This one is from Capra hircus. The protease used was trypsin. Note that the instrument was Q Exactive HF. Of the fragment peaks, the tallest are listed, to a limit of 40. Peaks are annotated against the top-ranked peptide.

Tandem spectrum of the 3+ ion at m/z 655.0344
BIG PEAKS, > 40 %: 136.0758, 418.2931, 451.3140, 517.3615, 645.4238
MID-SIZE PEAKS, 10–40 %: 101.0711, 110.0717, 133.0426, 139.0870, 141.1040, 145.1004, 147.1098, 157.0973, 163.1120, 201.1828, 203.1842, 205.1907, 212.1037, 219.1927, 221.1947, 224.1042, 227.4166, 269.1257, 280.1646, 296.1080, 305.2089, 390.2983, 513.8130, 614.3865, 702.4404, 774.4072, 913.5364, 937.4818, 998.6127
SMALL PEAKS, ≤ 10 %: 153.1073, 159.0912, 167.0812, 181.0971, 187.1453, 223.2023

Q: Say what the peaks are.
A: y1 451.3140, y2 614.3865, y3 774.4072, y4 937.4818, b1 418.2931, b2 517.3615, b3 645.4238, b4 702.4404, b6 913.5364, a1 390.2983, internal PN 212.1037, Imm-Q 101.0711, Imm-C(cam) 133.0426, Imm-Y 136.0758, intact tag 305.2089

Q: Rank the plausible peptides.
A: [+304.2054]-LVQGPNLYC[+57.0215]YK[+304.2054], confident

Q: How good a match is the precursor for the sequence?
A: -2.3 ppm, based on a calculated m/z of 655.0359.

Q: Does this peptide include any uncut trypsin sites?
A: No site was missed.